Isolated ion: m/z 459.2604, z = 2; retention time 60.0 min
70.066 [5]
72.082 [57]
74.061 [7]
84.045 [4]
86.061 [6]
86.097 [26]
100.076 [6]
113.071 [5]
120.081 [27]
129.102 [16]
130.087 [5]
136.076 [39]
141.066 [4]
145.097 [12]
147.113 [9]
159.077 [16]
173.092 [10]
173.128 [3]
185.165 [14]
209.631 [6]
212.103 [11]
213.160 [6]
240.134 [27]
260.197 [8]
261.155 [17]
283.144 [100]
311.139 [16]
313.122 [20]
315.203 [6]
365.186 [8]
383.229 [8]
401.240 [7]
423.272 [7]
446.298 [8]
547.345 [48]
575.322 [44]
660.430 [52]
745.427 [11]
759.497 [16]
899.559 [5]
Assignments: 70.066: P immonium, 74.061: T immonium, 86.097: L/I immonium, 129.102: y1-H2O, 130.087: y1-NH3, 145.097: a2, 147.113: y1, 173.092: b2, 212.103: b3-H2O, 365.186: y3, 575.322: y5, 745.427: y7
Top candidate: ATGLPISMK [0.99]
Molecular formula: C40H72N10O12S; Mass error: +1.2 ppm; Intensity explained: 23%; Bonds covered: 4 of 8; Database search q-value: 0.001; Protein match: CD40 ligand (CD40LG, P29965); Position in protein: 14-22; Organism: Homo sapiens

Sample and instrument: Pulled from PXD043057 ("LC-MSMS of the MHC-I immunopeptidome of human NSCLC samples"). Source organism: Homo sapiens. Conditions of this sample: material: lung tumor tissue; clinical group: non-small cell lung carcinoma; extract: MHC class I immunoprecipitation (W6/32), eluted peptides. No enzymatic digestion preceded the measurement of these peptides. Tandem mass spectra were obtained on orbitrap.